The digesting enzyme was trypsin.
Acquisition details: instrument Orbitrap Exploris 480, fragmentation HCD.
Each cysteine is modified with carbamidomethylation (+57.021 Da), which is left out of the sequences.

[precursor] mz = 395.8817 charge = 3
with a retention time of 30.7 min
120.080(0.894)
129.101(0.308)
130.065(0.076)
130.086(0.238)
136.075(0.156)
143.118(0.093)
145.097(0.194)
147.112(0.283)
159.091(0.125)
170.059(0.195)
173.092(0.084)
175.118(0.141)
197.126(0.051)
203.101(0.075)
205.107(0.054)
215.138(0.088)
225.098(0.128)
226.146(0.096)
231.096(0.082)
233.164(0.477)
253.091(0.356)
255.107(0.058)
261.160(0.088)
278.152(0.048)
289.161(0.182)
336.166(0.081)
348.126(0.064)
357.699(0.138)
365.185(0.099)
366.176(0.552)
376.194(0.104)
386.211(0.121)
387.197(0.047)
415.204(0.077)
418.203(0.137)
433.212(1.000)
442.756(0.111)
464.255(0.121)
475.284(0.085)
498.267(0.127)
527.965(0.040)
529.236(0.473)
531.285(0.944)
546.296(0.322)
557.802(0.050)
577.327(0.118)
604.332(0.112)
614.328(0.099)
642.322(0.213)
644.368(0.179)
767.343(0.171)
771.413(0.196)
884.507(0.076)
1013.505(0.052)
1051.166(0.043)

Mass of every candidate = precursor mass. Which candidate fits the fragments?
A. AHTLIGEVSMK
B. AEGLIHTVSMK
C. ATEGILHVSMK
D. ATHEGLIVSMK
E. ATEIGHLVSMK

E (ATEIGHLVSMK). For the b and y ions, the match counts are 5 for A, 5 for B, 9 for C, 7 for D and 12 for E.

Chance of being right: 99%
Peaks accounted for: y(1)-H2O 129.101, y(1)-NH3 130.086, a(2) 145.097, y(1) 147.112, b(2) 173.092, y(2) 278.152, y(6)^2 357.699, y(3) 365.185, y(7)^2 386.211, y(8)^2 442.756, y(4) 464.255, y(9)-H2O^2 498.267, y(10)^2 557.802, y(5) 577.327, y(7) 771.413, y(8) 884.507